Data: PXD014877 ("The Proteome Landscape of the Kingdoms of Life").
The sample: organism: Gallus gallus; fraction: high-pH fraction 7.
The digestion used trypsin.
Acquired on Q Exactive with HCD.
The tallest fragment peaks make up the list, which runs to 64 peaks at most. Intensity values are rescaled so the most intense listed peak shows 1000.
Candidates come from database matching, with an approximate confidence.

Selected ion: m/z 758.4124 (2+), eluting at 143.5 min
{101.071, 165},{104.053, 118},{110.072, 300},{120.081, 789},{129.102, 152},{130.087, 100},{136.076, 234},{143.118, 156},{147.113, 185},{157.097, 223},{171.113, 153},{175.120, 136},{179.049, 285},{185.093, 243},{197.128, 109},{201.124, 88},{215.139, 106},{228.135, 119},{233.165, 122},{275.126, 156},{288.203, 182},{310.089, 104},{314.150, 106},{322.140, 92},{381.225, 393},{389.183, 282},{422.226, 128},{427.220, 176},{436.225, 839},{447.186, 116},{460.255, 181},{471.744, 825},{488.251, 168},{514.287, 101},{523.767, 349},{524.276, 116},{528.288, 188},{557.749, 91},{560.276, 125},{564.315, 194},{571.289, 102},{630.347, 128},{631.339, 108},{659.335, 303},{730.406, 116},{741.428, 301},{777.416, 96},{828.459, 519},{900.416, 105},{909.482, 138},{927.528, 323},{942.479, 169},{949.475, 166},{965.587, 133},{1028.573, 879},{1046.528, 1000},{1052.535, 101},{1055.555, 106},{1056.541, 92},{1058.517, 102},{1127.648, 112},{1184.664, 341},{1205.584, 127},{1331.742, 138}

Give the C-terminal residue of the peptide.
R, arginine.

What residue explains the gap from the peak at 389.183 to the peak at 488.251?
The gap is 99.068, which matches valine (V), residue mass 99.068.

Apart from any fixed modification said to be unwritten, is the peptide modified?
No, none.

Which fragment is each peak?
175.12 y1 +R, 741.43 y7, 828.46 y8 +S, 927.53 y9 +V, 1028.57 y10 +T, 1127.65 y11 +V, 1184.66 y12 +G, 1331.74 y13 +F, 185.09 b2 +SP, 389.18 b4 +FG, 488.25 b5 +V, 314.15 b3-H2O, 571.29 b6-H2O, 157.10 a2, 460.26 a5, 120.08 immonium F

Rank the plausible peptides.
SPFGVTVSPAVELGR, probability 99%

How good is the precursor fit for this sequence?
The calculated m/z is 758.4119, so the error is +0.6 ppm.

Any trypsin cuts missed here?
It has none.

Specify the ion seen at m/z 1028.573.
The signal at m/z 1028.573 corresponds to y10, namely the last 10 residues (TVSPAVELGR), charge 1+.

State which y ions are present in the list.
y1, y7, y8, y9, y10, y11, y12 and y13.